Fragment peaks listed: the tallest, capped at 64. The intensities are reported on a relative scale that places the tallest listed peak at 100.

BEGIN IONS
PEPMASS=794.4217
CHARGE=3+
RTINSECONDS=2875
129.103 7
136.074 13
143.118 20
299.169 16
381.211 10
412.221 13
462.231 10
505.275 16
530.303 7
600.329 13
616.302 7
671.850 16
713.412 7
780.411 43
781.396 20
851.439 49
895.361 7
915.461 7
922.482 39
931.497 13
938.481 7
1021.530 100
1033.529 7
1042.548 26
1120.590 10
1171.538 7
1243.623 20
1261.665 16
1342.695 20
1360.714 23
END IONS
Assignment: AVQYLNEIKDSVVAAFQWATK
How sure: high
Other possibilities: -
Modifications: none | Theoretical neutral mass: 2380.2427 Da | Mass error: +0.2 ppm | Cleavages seen: 10 of 20
Identified fragments: {"505.28": "y4+", "780.41": "y6+", "851.44": "y7+", "922.48": "y8+", "1021.53": "y9+", "299.17": "b3+", "462.23": "b4+", "931.50": "b8+", "530.30": "b9++", "1261.67": "b11+", "1360.71": "b12+", "129.10": "y1-H2O+", "616.30": "y5-NH3+", "1033.53": "y18-NH3++", "1042.55": "b9-NH3+", "1243.62": "b11-H2O+", "1342.70": "b12-H2O+", "671.85": "b12-H2O++", "143.12": "a2+", "136.07": "immonium Y"}

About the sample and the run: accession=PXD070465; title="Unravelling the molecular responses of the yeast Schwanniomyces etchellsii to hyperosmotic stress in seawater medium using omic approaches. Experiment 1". Sample details: organism: Schwanniomyces etchellsii; strain: CECT 11406; material: yeast cells. Proteins were subjected to digestion with trypsin. Instrument for these spectra: TripleTOF 6600+.